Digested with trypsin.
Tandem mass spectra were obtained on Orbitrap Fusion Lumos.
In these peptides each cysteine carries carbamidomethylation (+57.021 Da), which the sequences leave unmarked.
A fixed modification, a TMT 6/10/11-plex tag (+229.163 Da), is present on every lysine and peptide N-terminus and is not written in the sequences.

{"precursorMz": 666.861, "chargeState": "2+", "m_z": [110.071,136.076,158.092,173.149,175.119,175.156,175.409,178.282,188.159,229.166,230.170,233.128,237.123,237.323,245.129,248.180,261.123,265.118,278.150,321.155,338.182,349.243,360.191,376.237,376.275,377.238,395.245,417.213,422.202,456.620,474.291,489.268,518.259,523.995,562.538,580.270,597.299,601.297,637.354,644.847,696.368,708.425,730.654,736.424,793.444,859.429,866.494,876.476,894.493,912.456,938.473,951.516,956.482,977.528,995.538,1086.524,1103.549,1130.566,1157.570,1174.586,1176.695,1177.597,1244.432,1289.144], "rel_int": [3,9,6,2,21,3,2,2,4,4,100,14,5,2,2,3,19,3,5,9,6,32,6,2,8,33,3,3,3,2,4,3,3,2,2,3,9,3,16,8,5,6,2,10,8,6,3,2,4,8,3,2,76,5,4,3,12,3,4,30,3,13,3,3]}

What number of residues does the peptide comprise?
Residue count: 9.

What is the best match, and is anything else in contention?
FPYVGTTYR
Estimated probability: 99%

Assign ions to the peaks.
| m/z | ion |
|---|---|
| 175.119 | y1 |
| 338.182 | y2 |
| 597.299 | y5 |
| 696.368 | y6 |
| 859.429 | y7 |
| 956.482 | y8 |
| 377.238 | b1 |
| 474.291 | b2 |
| 637.354 | b3 |
| 736.424 | b4 |
| 793.444 | b5 |
| 894.493 | b6 |
| 995.538 | b7 |
| 158.092 | y1-NH3 |
| 321.155 | y2-NH3 |
| 422.202 | y3-NH3 |
| 580.270 | y5-NH3 |
| 938.473 | y8-H2O |
| 876.476 | b6-H2O |
| 977.528 | b7-H2O |
| 349.243 | a1 |
| 708.425 | a4 |
| 866.494 | a6 |
| 233.128 | int PY-CO |
| 237.123 | int TY-CO |
| 261.123 | int PY |
| 265.118 | int TY |
| 360.191 | int PYV |
| 417.213 | int PYVG |
| 518.259 | int PYVGT |
| 136.076 | Imm-Y |
| 230.170 | tag ion |

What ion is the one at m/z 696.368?
Ion: y6. m/z: 696.368. Corresponds to the last 6 residues (VGTTYR), charge 1+.